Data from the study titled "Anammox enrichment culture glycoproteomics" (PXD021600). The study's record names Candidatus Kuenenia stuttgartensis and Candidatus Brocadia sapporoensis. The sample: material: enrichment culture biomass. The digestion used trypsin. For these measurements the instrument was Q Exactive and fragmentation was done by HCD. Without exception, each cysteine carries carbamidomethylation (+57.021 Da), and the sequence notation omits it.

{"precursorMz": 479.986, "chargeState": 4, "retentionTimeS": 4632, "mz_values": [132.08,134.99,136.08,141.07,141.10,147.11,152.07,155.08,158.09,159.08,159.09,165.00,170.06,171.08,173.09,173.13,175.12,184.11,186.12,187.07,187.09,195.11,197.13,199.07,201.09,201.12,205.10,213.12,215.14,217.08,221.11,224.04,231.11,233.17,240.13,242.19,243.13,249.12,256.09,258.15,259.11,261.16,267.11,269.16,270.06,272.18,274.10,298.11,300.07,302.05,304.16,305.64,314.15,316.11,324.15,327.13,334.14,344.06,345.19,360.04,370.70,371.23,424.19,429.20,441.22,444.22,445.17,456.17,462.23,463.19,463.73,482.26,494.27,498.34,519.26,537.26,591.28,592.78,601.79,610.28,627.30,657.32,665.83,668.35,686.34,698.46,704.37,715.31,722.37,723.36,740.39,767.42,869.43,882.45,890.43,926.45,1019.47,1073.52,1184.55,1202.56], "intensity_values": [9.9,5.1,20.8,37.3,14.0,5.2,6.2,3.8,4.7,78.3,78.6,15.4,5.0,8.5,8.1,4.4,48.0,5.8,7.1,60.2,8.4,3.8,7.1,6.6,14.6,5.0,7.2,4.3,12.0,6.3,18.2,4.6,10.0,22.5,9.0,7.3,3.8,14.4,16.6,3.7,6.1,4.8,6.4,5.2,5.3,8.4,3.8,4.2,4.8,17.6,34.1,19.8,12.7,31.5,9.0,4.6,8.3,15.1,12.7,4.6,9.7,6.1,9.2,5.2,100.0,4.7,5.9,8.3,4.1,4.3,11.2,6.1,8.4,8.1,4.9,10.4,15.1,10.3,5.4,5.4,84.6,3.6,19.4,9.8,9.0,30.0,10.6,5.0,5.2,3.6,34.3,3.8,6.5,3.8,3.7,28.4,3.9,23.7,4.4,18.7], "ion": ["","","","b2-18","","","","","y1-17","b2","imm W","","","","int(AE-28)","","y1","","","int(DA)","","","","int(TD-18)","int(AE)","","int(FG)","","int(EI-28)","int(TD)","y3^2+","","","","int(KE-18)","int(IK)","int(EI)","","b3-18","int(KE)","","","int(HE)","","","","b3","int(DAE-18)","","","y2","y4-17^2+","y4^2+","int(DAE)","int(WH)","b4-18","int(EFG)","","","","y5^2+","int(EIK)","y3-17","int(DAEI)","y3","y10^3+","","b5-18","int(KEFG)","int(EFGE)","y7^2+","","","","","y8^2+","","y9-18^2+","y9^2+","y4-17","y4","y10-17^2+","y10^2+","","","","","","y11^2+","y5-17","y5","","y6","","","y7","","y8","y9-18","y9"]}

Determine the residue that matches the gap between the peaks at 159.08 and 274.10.
A residue mass of 115.03, that of aspartate (D), matches the observed gap of 115.02.

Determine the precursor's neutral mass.
1915.915 Da, obtained as 4 × (m/z − 1.00728).

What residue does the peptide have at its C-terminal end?
R = arginine.

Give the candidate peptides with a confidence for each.
GTDAEIKEFGELWHER
Match probability: 0.99
Lower-ranked matches: nothing close